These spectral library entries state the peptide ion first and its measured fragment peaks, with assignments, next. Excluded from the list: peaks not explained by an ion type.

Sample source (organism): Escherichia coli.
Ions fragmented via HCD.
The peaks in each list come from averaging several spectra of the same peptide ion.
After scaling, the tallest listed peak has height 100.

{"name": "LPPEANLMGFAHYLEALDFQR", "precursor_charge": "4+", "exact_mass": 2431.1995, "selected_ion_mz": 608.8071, "mz": [110.070, 120.080, 136.075, 175.117, 183.147, 209.102, 211.142, 227.102, 229.117, 273.133, 286.150, 301.128, 303.175, 324.154, 372.165, 395.189, 413.189, 437.236, 450.243, 508.272, 509.233, 525.263, 565.268, 594.318, 605.289, 622.314, 639.813, 646.319, 678.351, 681.838, 682.340, 707.403, 718.371, 721.345, 735.397, 749.388, 755.374, 783.882, 849.402, 877.922, 878.429, 991.511, 1154.572, 1291.640], "intensity": [19, 22, 7, 16, 24, 7, 19, 4, 5, 4, 5, 7, 14, 8, 4, 10, 12, 6, 57, 8, 10, 4, 100, 14, 7, 61, 5, 20, 24, 6, 7, 10, 10, 11, 50, 24, 6, 58, 22, 8, 28, 33, 32, 5], "annotation": ["immonium H", "immonium F", "immonium Y", "y1", "a2", "internal AH", "b2", "internal PE", "internal LD", "internal HY-CO", "y2-NH3", "internal HY", "y2", "internal PPE", "internal AHY", "internal PPEA", "internal GFAH", "b4", "y3", "b5", "internal PPEAN", "internal PEANL", "y4", "a6", "b6-NH3", "b6", "b12^2", "y10^2", "y5", "y11^2", "y11^2 iso1", "a7", "b7-NH3", "b13^2", "b7", "y6", "y12^2", "y13^2", "y14^2", "b16^2", "y7", "y8", "y9", "y10"]}
Probability correct: 98%

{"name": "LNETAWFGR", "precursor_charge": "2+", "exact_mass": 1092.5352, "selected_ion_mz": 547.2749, "mz": [120.081, 158.092, 159.091, 175.119, 200.139, 211.108, 228.134, 232.140, 362.183, 379.210, 565.288, 636.331, 737.373, 848.407, 866.416, 980.458], "intensity": [52, 22, 30, 81, 20, 35, 49, 17, 16, 34, 61, 100, 72, 18, 59, 30], "annotation": ["immonium F", "y1-NH3", "immonium W", "y1", "a2", "b2-NH3", "b2", "y2", "y3-NH3", "y3", "y4", "y5", "y6", "y7-H2O", "y7", "y8"]}
Probability correct: 99%

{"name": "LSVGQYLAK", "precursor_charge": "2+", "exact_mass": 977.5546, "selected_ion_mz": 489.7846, "mz": [101.071, 129.102, 130.086, 136.076, 147.113, 157.097, 157.133, 158.092, 159.113, 169.097, 173.128, 183.113, 185.128, 186.087, 187.108, 200.139, 201.123, 218.150, 249.160, 277.154, 282.181, 285.156, 331.234, 348.191, 349.150, 372.186, 448.218, 462.235, 494.298, 622.356, 679.377, 778.445, 865.477], "intensity": [12, 63, 28, 46, 47, 5, 9, 5, 21, 3, 90, 12, 4, 17, 9, 7, 55, 24, 9, 10, 9, 12, 21, 5, 26, 5, 6, 11, 21, 9, 100, 66, 78], "annotation": ["immonium Q", "y1-H2O", "y1-NH3", "immonium Y", "y1", "internal VG", "internal LA-CO", "internal GQ-CO", "internal SV-CO", "internal SV-H2O", "a2", "b2-H2O", "internal LA", "internal GQ", "internal SV", "y2-H2O", "b2", "y2", "internal YL-CO", "internal YL", "b3-H2O", "internal VGQ", "y3", "internal YLA", "internal GQY", "internal SVGQ", "internal VGQY", "internal GQYL", "y4", "y5", "y6", "y7", "y8"]}
Probability correct: 99%

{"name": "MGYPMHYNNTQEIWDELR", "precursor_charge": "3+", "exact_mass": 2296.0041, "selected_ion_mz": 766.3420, "mz": [101.071, 102.055, 104.053, 110.072, 136.076, 159.091, 175.119, 189.069, 258.108, 288.202, 352.132, 366.159, 417.246, 514.266, 532.273, 718.352, 831.436, 942.465, 960.479, 973.445, 1071.512, 1088.541], "intensity": [10, 10, 19, 13, 100, 14, 30, 15, 9, 22, 11, 8, 23, 8, 21, 59, 29, 6, 33, 7, 8, 16], "annotation": ["immonium Q", "immonium E", "immonium M", "immonium H", "immonium Y", "immonium W", "y1", "b2", "internal QE", "y2", "b3", "internal PMH", "y3", "y4-H2O", "y4", "y5", "y6", "y7-H2O", "y7", "y15^2", "y8-NH3", "y8"]}
Probability correct: 99%